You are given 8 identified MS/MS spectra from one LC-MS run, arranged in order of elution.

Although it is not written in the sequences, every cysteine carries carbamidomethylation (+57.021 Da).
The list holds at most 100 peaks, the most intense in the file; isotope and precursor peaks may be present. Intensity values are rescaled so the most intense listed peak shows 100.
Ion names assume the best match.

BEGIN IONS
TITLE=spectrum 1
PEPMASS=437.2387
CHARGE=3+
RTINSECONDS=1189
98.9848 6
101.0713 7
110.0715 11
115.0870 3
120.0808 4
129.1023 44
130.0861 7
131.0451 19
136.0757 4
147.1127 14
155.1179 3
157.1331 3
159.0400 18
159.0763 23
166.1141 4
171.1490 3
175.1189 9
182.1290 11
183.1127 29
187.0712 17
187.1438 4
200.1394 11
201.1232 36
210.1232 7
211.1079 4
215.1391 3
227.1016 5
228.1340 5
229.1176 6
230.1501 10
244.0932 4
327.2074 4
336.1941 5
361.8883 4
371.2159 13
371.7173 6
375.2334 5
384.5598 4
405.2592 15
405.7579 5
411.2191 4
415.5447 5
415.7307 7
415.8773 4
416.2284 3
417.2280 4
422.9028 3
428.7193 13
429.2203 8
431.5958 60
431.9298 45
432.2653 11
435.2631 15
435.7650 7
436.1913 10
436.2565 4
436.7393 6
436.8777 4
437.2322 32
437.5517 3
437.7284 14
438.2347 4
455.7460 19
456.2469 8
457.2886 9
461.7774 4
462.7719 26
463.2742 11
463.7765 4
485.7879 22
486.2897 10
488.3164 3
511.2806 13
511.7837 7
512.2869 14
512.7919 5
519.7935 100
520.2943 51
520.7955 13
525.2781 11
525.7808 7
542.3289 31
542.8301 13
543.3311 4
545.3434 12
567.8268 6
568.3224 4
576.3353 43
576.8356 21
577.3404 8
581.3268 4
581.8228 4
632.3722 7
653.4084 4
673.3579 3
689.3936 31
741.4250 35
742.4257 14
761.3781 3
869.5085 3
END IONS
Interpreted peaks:
147.1127 y(1) +K
457.2886 y(4) +GPR
653.4084 y(6) +PV
327.2074 y(6) 2+
405.2592 y(7) 2+ +R
462.7719 y(8) 2+ +D
519.7935 y(9) 2+ +N
576.3353 y(10) 2+ +L
384.5598 y(10) 3+
159.0400 b(1) +[Carbamyl]-D
129.1023 y(1)-H2O
130.0861 y(1)-NH3
511.2806 y(9)-NH3 2+
567.8268 y(10)-NH3 2+
131.0451 a(1)
405.7579 y(7) 2+ isotope
463.2742 y(8) 2+ isotope
463.7765 y(8) 2+ 2nd isotope
511.7837 y(9)-NH3 2+ isotope
520.2943 y(9) 2+ isotope
520.7955 y(9) 2+ 2nd isotope
576.8356 y(10) 2+ isotope
577.3404 y(10) 2+ 2nd isotope
Hits:
1) [Carbamyl]-DLNDRPVGPRK [confident]
Share of listed intensity explained: 36%; Backbone bonds with an ion: 7 of 10; Protein match: RNA-binding protein 12B (RBM12B, Q8IXT5); Protein's organism: Homo sapiens; Measured neutral mass: 1308.694 Da

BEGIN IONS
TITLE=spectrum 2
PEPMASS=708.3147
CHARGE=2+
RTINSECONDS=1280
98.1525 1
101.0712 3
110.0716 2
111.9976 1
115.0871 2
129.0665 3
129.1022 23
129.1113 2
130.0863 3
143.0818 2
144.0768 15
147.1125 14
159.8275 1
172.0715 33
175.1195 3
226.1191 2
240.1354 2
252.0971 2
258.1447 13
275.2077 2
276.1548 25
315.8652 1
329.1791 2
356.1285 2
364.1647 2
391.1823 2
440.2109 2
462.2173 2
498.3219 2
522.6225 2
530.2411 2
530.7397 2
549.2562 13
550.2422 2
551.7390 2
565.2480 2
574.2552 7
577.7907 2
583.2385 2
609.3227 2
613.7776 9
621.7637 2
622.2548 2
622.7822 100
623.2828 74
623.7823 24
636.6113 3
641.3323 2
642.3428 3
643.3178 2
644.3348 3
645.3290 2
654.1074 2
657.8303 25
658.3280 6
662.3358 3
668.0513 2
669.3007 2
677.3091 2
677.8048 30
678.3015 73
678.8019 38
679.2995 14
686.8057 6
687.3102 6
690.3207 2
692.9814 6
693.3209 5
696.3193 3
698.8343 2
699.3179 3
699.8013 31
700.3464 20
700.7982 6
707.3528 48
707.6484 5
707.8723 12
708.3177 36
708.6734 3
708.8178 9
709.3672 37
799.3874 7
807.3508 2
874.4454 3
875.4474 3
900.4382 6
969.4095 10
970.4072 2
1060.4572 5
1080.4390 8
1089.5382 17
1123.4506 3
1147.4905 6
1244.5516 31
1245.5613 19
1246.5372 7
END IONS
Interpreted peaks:
147.1125 y(1) +K
276.1548 y(2) +E
391.1823 y(3) +D
462.2173 y(4) +A
549.2562 y(5) +S
662.3358 y(6) +I
799.3874 y(7) +H
900.4382 y(8) +T
1060.4572 y(9) +C
1147.4905 y(10) +S
574.2552 y(10) 2+
1244.5516 y(11) +P
622.7822 y(11) 2+
172.0715 b(1) +[Carbamyl]-Q
129.1022 y(1)-H2O
130.0863 y(1)-NH3
258.1447 y(2)-H2O
565.2480 y(10)-H2O 2+
613.7776 y(11)-H2O 2+
252.0971 b(2)-NH3
1123.4506 b(10)-NH3
144.0768 a(1)
699.3179 precursor-H2O 2+
699.8013 precursor-NH3 2+
708.3177 precursor 2+
101.0712 imm(Q)
110.0716 imm(H)
623.2828 y(11) 2+ isotope
623.7823 y(11) 2+ 2nd isotope
708.8178 precursor 2+ isotope
1245.5613 y(11) isotope
Hits:
1) [Carbamyl]-QPSCTHISADEK [confident]
Share of listed intensity explained: 53%; Backbone bonds with an ion: 11 of 11; Protein match: MAX gene-associated protein (MGA, Q8IWI9); Protein's organism: Homo sapiens; Measured neutral mass: 1414.615 Da

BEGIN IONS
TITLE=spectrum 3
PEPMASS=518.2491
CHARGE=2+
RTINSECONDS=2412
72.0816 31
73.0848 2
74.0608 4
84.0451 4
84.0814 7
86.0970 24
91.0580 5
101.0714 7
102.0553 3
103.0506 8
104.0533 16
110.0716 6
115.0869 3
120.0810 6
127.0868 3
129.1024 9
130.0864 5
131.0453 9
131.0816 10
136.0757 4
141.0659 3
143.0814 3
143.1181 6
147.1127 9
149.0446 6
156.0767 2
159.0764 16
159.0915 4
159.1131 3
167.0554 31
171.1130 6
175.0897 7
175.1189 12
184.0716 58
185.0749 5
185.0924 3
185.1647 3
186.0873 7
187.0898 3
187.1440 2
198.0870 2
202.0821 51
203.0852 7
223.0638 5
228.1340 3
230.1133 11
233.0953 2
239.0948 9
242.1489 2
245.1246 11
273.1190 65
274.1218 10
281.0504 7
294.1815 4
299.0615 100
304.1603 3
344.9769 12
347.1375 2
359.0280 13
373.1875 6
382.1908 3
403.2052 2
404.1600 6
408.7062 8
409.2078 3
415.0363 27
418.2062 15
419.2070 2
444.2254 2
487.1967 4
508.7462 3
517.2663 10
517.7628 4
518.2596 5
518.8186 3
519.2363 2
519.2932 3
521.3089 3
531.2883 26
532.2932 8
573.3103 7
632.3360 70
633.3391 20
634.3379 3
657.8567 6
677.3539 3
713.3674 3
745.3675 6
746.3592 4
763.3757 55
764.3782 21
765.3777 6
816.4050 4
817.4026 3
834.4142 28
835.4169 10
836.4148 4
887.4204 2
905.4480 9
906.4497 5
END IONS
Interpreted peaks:
175.1189 y(1) +R
304.1603 y(2) +E
418.2062 y(3) +N
531.2883 y(4) +L
632.3360 y(5) +T
763.3757 y(6) +M
382.1908 y(6) 2+
834.4142 y(7) +A
905.4480 y(8) +A
131.0453 b(1) +[Carbamyl]-S
202.0821 b(2) +A
273.1190 b(3) +A
404.1600 b(4) +M
745.3675 y(6)-H2O
373.1875 y(6)-H2O 2+
816.4050 y(7)-H2O
408.7062 y(7)-H2O 2+
444.2254 y(8)-H2O 2+
184.0716 b(2)-H2O
487.1967 b(5)-H2O
103.0506 a(1)
245.1246 a(3)
115.0869 int(AA-CO)
143.0814 int(AA)
175.0897 int(AM-CO)
203.0852 int(AM)
228.1340 int(LN)
233.0953 int(MT)
274.1218 int(AAM)
74.0608 imm(T)
84.0451 imm(E-H2O)
86.0970 imm(L/I)
102.0553 imm(E)
104.0533 imm(M)
185.0749 b(2)-H2O isotope
409.2078 y(7)-H2O 2+ isotope
419.2070 y(3) isotope
532.2932 y(4) isotope
633.3391 y(5) isotope
634.3379 y(5) 2nd isotope
764.3782 y(6) isotope
765.3777 y(6) 2nd isotope
817.4026 y(7)-H2O isotope
835.4169 y(7) isotope
836.4148 y(7) 2nd isotope
906.4497 y(8) isotope
Hits:
1) [Carbamyl]-SAAMTLNER [confident]
Share of listed intensity explained: 58%; Backbone bonds with an ion: 8 of 8; Protein match: Bcl-2-associated transcription factor 1 (BCLAF1, Q9NYF8); Protein's organism: Homo sapiens; Measured neutral mass: 1034.484 Da

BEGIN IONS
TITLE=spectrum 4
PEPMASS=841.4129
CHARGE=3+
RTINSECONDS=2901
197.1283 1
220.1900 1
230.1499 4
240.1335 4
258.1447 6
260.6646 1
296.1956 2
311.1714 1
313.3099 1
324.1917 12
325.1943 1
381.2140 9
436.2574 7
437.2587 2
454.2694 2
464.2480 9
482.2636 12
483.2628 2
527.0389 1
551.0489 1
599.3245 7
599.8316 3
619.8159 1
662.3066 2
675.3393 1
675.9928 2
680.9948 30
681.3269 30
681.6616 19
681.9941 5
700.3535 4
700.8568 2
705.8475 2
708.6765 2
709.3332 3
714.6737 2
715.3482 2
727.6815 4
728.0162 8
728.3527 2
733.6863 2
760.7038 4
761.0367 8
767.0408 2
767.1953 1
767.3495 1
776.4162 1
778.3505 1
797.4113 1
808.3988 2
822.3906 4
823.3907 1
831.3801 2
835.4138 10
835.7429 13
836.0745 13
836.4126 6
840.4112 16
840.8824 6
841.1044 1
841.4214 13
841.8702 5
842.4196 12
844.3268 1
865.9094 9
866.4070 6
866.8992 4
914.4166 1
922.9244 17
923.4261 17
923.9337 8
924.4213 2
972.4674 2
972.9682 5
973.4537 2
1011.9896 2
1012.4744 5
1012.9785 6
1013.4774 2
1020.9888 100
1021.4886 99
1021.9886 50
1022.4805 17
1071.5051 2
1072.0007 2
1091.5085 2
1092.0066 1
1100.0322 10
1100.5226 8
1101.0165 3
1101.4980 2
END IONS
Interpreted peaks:
599.3245 y(10) 2+
700.3535 y(12) 2+ +SD
822.3906 y(14) 2+ +ED
865.9094 y(15) 2+ +S
922.9244 y(16) 2+ +N
972.4674 y(17) 2+ +V
1020.9888 y(18) 2+ +P
1071.5051 y(19) 2+ +T
1100.0322 y(20) 2+ +G
733.6863 y(20) 3+
324.1917 b(3) +[Gln->pyro-Glu]-QIV
381.2140 b(4) +G
482.2636 b(5) +T
914.4166 y(16)-NH3 2+
1011.9896 y(18)-H2O 2+
1012.4744 y(18)-NH3 2+
1091.5085 y(20)-NH3 2+
464.2480 b(5)-H2O
197.1283 a(2)
296.1956 a(3)
454.2694 a(5)
835.4138 precursor-H2O 3+
240.1335 int(VGT-H2O)
258.1447 int(VGT)
311.1714 int(PVN)
325.1943 b(3) isotope
483.2628 b(5) isotope
599.8316 y(10) 2+ isotope
700.8568 y(12) 2+ isotope
835.7429 precursor-H2O 3+ isotope
836.0745 precursor-H2O 3+ 2nd isotope
836.4126 precursor-H2O 3+ 3rd isotope
866.4070 y(15) 2+ isotope
923.4261 y(16) 2+ isotope
923.9337 y(16) 2+ 2nd isotope
1012.9785 y(18)-NH3 2+ isotope
1013.4774 y(18)-NH3 2+ 2nd isotope
1021.4886 y(18) 2+ isotope
1021.9886 y(18) 2+ 2nd isotope
1072.0007 y(19) 2+ isotope
1092.0066 y(20)-NH3 2+ isotope
Hits:
1) [Gln->pyro-Glu]-QIVGTPVNSEDSDTRQTSHLQAR [probable]
Share of listed intensity explained: 65%; Backbone bonds with an ion: 9 of 22; Protein match: Deoxynucleotidyltransferase terminal-interacting protein 2 (DNTTIP2, Q5QJE6); Protein's organism: Homo sapiens; Measured neutral mass: 2521.217 Da

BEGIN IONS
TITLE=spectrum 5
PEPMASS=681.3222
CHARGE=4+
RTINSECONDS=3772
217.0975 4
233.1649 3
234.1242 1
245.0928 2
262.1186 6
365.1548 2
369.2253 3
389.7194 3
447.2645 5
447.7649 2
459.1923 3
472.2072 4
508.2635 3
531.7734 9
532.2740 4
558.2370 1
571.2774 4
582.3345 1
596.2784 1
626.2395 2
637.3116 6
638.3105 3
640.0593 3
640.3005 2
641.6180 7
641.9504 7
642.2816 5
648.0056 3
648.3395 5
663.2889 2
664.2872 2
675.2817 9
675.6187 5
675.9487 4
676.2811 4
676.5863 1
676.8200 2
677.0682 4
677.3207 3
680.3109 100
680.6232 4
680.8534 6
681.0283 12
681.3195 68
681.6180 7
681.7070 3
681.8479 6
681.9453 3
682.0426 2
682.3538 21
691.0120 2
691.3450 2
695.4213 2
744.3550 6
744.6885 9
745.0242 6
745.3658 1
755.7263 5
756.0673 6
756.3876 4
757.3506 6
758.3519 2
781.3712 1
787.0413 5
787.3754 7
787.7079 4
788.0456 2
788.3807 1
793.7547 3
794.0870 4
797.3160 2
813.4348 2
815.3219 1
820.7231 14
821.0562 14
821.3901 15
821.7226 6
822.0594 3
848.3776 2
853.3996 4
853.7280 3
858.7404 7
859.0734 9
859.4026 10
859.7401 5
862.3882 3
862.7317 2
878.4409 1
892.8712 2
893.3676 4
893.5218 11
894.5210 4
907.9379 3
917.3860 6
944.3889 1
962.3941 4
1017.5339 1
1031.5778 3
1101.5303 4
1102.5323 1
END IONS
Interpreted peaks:
369.2253 y(3) +PPR
582.3345 y(5) +NV
695.4213 y(6) +I
893.5218 y(8) +PT
447.2645 y(8) 2+
691.0120 y(17) 3+
744.3550 y(18) 3+ +C
787.0413 y(19) 3+ +Q
820.7231 y(20) 3+ +T
858.7404 y(21) 3+ +N
262.1186 b(2) +FN
245.0928 b(2)-NH3
234.1242 a(2)
676.8200 precursor-NH3 4+
447.7649 y(8) 2+ isotope
677.0682 precursor-NH3 4+ isotope
677.3207 precursor-NH3 4+ 2nd isotope
691.3450 y(17) 3+ isotope
744.6885 y(18) 3+ isotope
745.0242 y(18) 3+ 2nd isotope
787.3754 y(19) 3+ isotope
787.7079 y(19) 3+ 2nd isotope
788.0456 y(19) 3+ 3rd isotope
821.0562 y(20) 3+ isotope
821.3901 y(20) 3+ 2nd isotope
821.7226 y(20) 3+ 3rd isotope
859.0734 y(21) 3+ isotope
859.4026 y(21) 3+ 2nd isotope
859.7401 y(21) 3+ 3rd isotope
894.5210 y(8) isotope
Hits:
1) FNTQCTRPDCTFYHPTINVPPR isolated at M+1 [probable]
Share of listed intensity explained: 28%; Backbone bonds with an ion: 9 of 21; Protein match: Zinc finger CCCH domain-containing protein 14 (ZC3H14, Q6PJT7); Protein's organism: Homo sapiens; Measured neutral mass: 2721.260 Da (M+1 peak)

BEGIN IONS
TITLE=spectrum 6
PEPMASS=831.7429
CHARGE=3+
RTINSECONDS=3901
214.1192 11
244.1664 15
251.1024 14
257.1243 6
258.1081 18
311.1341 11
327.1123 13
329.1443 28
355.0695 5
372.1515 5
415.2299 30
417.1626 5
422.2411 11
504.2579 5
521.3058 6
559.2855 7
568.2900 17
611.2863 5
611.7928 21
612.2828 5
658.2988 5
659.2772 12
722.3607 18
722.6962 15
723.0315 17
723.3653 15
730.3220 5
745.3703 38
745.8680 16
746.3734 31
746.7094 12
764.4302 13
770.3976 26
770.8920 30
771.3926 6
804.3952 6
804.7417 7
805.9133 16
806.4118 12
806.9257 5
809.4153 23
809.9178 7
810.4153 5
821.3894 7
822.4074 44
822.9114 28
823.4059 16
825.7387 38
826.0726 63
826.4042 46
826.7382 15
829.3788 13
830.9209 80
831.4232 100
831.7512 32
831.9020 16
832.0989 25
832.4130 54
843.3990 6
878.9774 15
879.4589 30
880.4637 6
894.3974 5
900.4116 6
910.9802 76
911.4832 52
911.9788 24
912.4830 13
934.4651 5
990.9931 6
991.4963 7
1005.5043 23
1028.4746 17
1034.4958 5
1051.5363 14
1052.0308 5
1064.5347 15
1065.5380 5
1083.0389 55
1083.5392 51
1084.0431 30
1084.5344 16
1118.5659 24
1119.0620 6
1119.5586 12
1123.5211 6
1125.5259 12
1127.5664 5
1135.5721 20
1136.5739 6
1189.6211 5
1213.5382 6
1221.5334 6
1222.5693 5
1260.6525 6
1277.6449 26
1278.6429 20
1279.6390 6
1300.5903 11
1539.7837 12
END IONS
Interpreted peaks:
244.1664 y(2) +PK
1127.5664 y(10)
1539.7837 y(14)
770.3976 y(14) 2+
805.9133 y(15) 2+ +A
910.9802 y(17) 2+ +PL
990.9931 y(18) 2+ +C
1034.4958 y(19) 2+ +S
1083.0389 y(20) 2+ +P
722.3607 y(20) 3+
1118.5659 y(21) 2+ +A
258.1081 b(2) +QE
329.1443 b(3) +A
1125.5259 b(21) 2+
878.9774 y(17)-CH4SO 2+
311.1341 b(3)-H2O
825.7387 precursor-H2O 3+
826.0726 precursor-NH3 3+
722.6962 y(20) 3+ isotope
723.0315 y(20) 3+ 2nd isotope
723.3653 y(20) 3+ 3rd isotope
806.4118 y(15) 2+ isotope
826.4042 precursor-NH3 3+ isotope
826.7382 precursor-NH3 3+ 2nd isotope
911.4832 y(17) 2+ isotope
911.9788 y(17) 2+ 2nd isotope
912.4830 y(17) 2+ 3rd isotope
991.4963 y(18) 2+ isotope
1083.5392 y(20) 2+ isotope
1084.0431 y(20) 2+ 2nd isotope
1119.0620 y(21) 2+ isotope
1119.5586 y(21) 2+ 2nd isotope
Hits:
1) QEAPSCPLAPSDLGLSRPM[Oxidation]PEPK [probable]
Share of listed intensity explained: 41%; Backbone bonds with an ion: 9 of 22; Protein match: General transcription factor II-I repeat domain-containing protein 1 (GTF2IRD1, Q9UHL9); Protein's organism: Homo sapiens; Measured neutral mass: 2492.207 Da

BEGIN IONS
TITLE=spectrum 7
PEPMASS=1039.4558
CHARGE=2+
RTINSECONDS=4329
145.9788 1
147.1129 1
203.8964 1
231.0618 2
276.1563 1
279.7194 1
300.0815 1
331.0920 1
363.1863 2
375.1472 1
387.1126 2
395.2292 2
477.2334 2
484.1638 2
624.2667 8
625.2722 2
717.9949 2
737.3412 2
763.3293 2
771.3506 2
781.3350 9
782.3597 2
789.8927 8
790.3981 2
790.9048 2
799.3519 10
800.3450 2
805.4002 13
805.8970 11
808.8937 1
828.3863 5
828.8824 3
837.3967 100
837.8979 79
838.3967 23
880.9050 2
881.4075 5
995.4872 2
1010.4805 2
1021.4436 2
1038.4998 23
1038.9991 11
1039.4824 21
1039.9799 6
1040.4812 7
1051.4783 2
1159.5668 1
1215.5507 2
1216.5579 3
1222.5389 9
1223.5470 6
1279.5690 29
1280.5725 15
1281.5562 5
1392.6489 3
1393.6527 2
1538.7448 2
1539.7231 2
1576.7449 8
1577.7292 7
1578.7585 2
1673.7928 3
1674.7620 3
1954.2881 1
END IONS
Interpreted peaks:
147.1129 y(1) +K
276.1563 y(2) +E
363.1863 y(3) +S
477.2334 y(4) +N
624.2667 y(5) +M[Oxidation]
737.3412 y(6) +I
1010.4805 y(8) +CL
1222.5389 y(10) +PD
1279.5690 y(11) +G
1392.6489 y(12) +L
1576.7449 y(14) +PS
1673.7928 y(15) +P
837.3967 y(15) 2+
880.9050 y(16) 2+ +S
231.0618 b(2) +DD
799.3519 b(8)
805.4002 y(15)-CH4SO 2+
828.3863 y(15)-H2O 2+
300.0815 b(3)-H2O
387.1126 b(4)-H2O
484.1638 b(5)-H2O
781.3350 b(8)-H2O
771.3506 a(8)
395.2292 int(PPSL)
625.2722 y(5) isotope
805.8970 y(15)-CH4SO 2+ isotope
828.8824 y(15)-H2O 2+ isotope
837.8979 y(15) 2+ isotope
838.3967 y(15) 2+ 2nd isotope
1223.5470 y(10) isotope
1280.5725 y(11) isotope
1393.6527 y(12) isotope
Hits:
1) DDSSPPSLGPDCLIM[Oxidation]NSEK [confident]
Share of listed intensity explained: 73%; Backbone bonds with an ion: 14 of 18; Protein match: PR domain zinc finger protein 2 (PRDM2, Q13029); Protein's organism: Homo sapiens; Measured neutral mass: 2076.897 Da

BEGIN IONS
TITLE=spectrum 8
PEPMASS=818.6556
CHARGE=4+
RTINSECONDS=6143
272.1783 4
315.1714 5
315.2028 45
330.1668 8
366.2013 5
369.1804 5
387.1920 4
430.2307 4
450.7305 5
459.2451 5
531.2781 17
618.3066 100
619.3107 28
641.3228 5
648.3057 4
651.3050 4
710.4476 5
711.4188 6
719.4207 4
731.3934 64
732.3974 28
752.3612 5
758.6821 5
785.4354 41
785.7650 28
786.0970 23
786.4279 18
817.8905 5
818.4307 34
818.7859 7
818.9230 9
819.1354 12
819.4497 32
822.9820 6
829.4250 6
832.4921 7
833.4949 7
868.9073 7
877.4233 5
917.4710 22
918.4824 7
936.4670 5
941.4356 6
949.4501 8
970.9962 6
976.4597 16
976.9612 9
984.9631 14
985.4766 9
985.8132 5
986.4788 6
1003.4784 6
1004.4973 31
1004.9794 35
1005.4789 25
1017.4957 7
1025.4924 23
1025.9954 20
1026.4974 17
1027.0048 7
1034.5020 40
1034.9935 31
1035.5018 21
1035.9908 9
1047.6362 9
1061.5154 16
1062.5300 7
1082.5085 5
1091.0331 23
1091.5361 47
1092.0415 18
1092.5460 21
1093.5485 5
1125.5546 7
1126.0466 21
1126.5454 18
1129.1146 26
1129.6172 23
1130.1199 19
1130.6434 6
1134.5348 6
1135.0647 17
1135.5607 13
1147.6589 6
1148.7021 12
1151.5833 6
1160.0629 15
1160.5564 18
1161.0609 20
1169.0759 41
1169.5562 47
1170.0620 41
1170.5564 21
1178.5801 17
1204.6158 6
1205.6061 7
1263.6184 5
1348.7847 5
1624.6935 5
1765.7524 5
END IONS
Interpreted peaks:
315.2028 y(3) +PAK
430.2307 y(4) +D
531.2781 y(5) +T
618.3066 y(6) +S
731.3934 y(7) +L
366.2013 y(7) 2+
917.4710 y(8) +W
459.2451 y(8) 2+
1004.4973 y(9) +S
1091.5361 y(10) +S
1204.6158 y(11) +I
1135.0647 y(21) 2+
1003.4784 b(9)
877.4233 b(16) 2+
941.4356 b(17) 2+ +Q
984.9631 b(18) 2+ +S
1034.5020 b(19) 2+ +V
1091.0331 b(20) 2+ +I
1134.5348 b(21) 2+ +S
450.7305 y(8)-NH3 2+
648.3057 b(6)-H2O
985.4766 b(9)-H2O
868.9073 b(16)-NH3 2+
976.4597 b(18)-NH3 2+
1025.4924 b(19)-H2O 2+
1082.5085 b(20)-NH3 2+
1125.5546 b(21)-H2O 2+
1126.0466 b(21)-NH3 2+
1169.0759 b(22)-H2O 2+
1169.5562 b(22)-NH3 2+
619.3107 y(6) isotope
732.3974 y(7) isotope
918.4824 y(8) isotope
976.9612 b(18)-NH3 2+ isotope
986.4788 b(9)-H2O isotope
1025.9954 b(19)-H2O 2+ isotope
1026.4974 b(19)-H2O 2+ 2nd isotope
1027.0048 b(19)-H2O 2+ 3rd isotope
1092.5460 y(10) isotope
1093.5485 y(10) 2nd isotope
1126.5454 b(21)-NH3 2+ isotope
1135.5607 y(21) 2+ isotope
1170.0620 b(22)-NH3 2+ isotope
1170.5564 b(22)-NH3 2+ 2nd isotope
Hits:
1) [Carbamyl]-SSTFLSHSISNQANVHQSVISSWLSTDPAK [probable]
Share of listed intensity explained: 56%; Backbone bonds with an ion: 13 of 29; Protein match: Nucleoporin Nup43 (NUP43, Q8NFH3); Protein's organism: Homo sapiens; Measured neutral mass: 3270.593 Da

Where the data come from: Sampled organism(s): Homo sapiens. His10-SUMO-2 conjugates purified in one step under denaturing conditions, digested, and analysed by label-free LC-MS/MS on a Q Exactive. Recorded for this sample: strain: U2OS; treatment: hydroxyurea; time: 2 h; extract: His10-SUMO-2 conjugate purification (denaturing). Proteins were cut into peptides with trypsin. Fragmentation by HCD.